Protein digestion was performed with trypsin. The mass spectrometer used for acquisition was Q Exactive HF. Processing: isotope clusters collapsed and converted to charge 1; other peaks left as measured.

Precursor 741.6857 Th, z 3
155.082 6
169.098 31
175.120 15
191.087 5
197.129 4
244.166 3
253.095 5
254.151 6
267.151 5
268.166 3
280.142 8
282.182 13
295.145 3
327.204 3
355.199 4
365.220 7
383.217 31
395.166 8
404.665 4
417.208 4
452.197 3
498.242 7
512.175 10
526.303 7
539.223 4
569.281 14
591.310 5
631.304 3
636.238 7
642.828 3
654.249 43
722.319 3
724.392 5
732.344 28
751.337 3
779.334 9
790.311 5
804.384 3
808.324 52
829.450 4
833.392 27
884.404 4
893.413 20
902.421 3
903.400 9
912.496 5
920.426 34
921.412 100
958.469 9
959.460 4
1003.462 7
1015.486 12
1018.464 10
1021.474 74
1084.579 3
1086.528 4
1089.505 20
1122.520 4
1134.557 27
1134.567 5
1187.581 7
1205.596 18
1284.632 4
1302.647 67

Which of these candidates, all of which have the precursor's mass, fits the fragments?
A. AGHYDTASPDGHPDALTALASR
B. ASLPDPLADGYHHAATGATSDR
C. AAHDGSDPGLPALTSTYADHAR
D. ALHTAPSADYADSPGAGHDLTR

Answer C: AAHDGSDPGLPALTSTYADHAR.

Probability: 99%
Peak labels:
- 155.08: int. PG
- 169.10: int. PA
- 175.12: y1
- 253.10: int. HD
- 268.17: int. PGL
- 280.14: b3
- 282.18: int. LPA
- 365.22: int. PGLP
- 383.22: y3
- 395.17: b4
- 404.67: b9(2+)
- 498.24: y4
- 539.22: b6
- 569.28: y5
- 636.24: b7-H2O
- 642.83: y12-H2O(2+)
- 654.25: b7
- 732.34: y6
- 790.31: b9-H2O
- 808.32: b9
- 833.39: y7
- 893.41: a10
- 902.42: y8-H2O
- 903.40: b10-H2O
- 920.43: y8
- 921.41: b10
- 1003.46: y9-H2O
- 1018.46: b11
- 1021.47: y9
- 1089.51: b12
- 1134.56: y10
- 1187.58: y11-H2O
- 1205.60: y11
- 1284.63: y12-H2O
- 1302.65: y12